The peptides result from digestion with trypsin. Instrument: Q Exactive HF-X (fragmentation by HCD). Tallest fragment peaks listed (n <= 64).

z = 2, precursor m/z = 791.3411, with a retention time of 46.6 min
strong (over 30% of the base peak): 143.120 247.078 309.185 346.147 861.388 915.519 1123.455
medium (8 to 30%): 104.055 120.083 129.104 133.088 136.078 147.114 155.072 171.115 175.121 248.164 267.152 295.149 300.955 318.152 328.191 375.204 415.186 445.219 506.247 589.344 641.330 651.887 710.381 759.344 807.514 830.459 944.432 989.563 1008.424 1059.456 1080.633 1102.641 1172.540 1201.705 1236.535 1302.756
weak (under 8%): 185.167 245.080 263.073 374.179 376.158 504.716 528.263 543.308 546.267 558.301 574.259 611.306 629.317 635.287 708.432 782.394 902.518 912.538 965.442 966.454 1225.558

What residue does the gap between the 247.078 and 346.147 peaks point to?
The difference is 99.069, which corresponds to valine (V), residue mass 99.068.

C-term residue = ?
Residue: arginine (R).

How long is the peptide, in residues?
A total of 13 residues.

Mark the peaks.
104.055: M immonium | 175.121: y1+ | 247.078: b2+ | 318.152: a3+ | 328.191: internal-DVL | 346.147: b3+ | 375.204: y3+ | 376.158: internal-LDM(+15.99) | 504.716: y8++ | 506.247: y4+ | 546.267: a5+ | 574.259: b5+ | 635.287: y5+ | 759.344: precursor-CH4SO++ | 861.388: y7+ | 1008.424: y8+ | 1059.456: y9-CH4SO+ | 1123.455: y9+ | 1172.540: y10-CH4SO+ | 1236.535: y10+

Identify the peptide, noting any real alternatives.
MDVLDM(+15.99)PEEMAER
Certainty: 99%
Alternative assignments: none close

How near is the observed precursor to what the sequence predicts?
Error +9.8 ppm vs. calculated m/z 791.3333.